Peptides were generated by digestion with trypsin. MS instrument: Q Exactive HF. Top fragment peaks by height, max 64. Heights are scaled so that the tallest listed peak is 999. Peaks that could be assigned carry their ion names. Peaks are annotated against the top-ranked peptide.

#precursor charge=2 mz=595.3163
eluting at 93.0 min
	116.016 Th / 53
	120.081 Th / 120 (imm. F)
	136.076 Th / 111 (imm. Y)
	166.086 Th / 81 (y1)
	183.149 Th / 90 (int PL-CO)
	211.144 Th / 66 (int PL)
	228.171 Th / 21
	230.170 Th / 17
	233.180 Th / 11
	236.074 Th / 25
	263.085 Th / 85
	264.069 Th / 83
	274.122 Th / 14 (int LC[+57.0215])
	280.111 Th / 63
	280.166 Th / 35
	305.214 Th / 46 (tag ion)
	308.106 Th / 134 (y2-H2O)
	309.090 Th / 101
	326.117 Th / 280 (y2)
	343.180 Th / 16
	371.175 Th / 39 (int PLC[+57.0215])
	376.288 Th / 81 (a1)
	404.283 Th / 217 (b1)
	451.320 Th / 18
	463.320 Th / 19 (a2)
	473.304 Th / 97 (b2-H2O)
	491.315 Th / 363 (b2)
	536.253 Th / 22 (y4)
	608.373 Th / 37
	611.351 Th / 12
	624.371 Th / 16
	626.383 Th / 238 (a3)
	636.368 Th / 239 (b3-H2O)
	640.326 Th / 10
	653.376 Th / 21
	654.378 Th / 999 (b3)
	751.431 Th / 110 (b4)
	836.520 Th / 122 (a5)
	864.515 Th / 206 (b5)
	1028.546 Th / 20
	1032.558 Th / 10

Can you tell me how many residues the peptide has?
Residues: 7.

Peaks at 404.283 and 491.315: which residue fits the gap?
Gap: 87.032 | Match: serine (S) | Residue mass: 87.032

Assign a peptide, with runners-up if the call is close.
[+304.2071]-VSYPLC[+57.0215]F
Reliability: 99%
Could also be: -

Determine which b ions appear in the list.
b1, b2, b3, b4 and b5.

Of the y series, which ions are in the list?
y1, y2 and y4.

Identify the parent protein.
Glia maturation factor beta (Gmfb, Q63228), residues 82 to 88; the same sequence is also encoded elsewhere (other genes: 1).

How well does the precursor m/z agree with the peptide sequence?
We calculate m/z 595.3160, so the error is +0.6 ppm.